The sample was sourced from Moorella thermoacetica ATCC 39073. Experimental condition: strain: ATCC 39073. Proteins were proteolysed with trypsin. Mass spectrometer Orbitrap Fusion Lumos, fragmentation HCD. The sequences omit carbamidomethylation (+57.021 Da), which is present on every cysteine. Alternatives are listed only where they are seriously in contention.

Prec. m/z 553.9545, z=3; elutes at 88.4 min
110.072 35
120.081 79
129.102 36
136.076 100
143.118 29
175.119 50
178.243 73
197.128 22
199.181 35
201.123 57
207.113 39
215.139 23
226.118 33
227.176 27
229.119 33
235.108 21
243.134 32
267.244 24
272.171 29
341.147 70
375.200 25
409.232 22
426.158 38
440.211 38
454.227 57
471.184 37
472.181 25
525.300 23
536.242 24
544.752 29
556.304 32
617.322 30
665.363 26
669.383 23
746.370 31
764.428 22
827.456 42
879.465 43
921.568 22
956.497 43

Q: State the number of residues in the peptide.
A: Peptide length = 14 residues.

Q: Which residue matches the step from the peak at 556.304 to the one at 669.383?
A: The observed gap, 113.079, agrees with the residue mass of leucine or isoleucine (L/I), 113.084.

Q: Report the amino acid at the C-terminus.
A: Residue: arginine (R).

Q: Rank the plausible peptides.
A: ENSFLLESALFHPR
Confidence: high

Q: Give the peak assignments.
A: imm H (110.072); imm F (120.081); y1 (175.119); y2 (272.171); y3 (409.232); y4 (556.304); y11++ (665.363); y5 (669.383); y7 (827.456); y8 (956.497)

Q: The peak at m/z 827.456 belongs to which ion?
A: That peak, m/z 827.456, is y7: the last 7 residues (SALFHPR), charge 1+.

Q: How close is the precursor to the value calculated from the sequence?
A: Referenced to the computed m/z of 553.9545, the error is 0.0 ppm.

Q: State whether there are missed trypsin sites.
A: Count: 0.